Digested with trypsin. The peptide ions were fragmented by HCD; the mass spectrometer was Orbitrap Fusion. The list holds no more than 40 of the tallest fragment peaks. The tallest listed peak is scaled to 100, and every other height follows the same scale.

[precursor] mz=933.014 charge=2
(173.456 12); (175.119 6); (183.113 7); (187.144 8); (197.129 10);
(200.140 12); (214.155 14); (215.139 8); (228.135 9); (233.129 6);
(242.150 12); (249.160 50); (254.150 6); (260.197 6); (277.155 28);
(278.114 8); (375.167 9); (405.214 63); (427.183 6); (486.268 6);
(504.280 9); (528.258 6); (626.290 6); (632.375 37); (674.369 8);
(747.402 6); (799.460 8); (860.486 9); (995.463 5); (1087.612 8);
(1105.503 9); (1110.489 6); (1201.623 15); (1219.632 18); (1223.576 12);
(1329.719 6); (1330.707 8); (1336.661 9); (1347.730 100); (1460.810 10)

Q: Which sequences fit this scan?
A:
1. YIQIPYNILDTRLDK, 0.99

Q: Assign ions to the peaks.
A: y5 at 632.375, y6 at 747.402, y7 at 860.486, y9 at 1087.612, y11 at 1347.730, y11++ at 674.369, y12 at 1460.810, b2 at 277.155, b3 at 405.214, y11-H2O at 1329.719, y11-NH3 at 1330.707, a2 at 249.160, internal-NI-CO at 200.140, internal-IQ-CO at 214.155, internal-NI at 228.135, internal-IQ at 242.150, internal-YN at 278.114, internal-PYN at 375.167, internal-LDTR at 486.268, internal-YNIL at 504.280